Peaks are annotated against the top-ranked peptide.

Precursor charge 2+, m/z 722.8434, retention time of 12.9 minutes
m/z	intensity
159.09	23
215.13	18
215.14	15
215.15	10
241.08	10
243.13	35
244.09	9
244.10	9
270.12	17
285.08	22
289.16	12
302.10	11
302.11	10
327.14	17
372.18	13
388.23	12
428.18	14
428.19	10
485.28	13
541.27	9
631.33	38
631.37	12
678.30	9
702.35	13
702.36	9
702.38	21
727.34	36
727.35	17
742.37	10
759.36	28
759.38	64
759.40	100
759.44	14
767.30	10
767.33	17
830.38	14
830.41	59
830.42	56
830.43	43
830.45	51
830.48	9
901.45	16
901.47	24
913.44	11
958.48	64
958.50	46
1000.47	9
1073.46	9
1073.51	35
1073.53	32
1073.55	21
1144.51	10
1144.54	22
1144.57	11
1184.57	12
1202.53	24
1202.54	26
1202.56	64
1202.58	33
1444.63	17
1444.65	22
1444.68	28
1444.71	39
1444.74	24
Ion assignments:
y8 759.40
y11 958.48
y13 1202.56
y9 830.43
y6 631.33
b2 243.13
y12 1073.51
p 1444.68
y10 901.47
Imm-W 159.09
a2 215.14
b3 372.18
y3 289.16
y4 388.23
int(EDG) 302.10
y8-NH3 742.37
y7 702.36
Ranked matches: {"LEEDGAAGAGWVRGG": "99%"}
Monoisotopic mass: 1443.6743 Da | Error: -1.4 ppm | Bonds covered: 10 of 14 | Protein's organism: Homo sapiens | Precursor neutral mass: 1443.672 Da
Further peaks fit a co-eluting peptide: WDSGSSVGEITGHN (2+, m/z 723.32): y2 270.12, b2 302.11, y3 327.14, y7 727.34, y9 913.44, y10 1000.47, y12 1144.51

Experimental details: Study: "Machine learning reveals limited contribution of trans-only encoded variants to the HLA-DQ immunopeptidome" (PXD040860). Sample organism: Homo sapiens. Conditions of this sample: run type: fraction series; strain: IHW09090; material: HLA-homozygous B lymphoblastoid cells; medium: RPMI with 15% fetal bovine serum and sodium pyruvate; extract: HLA-DQ-bound peptides (SPVL3 antibody affinity eluate); fraction: RP-HPLC fraction 19. No protease digestion was performed before the peptides were measured. What were the spectra measured on? TripleTOF 5600.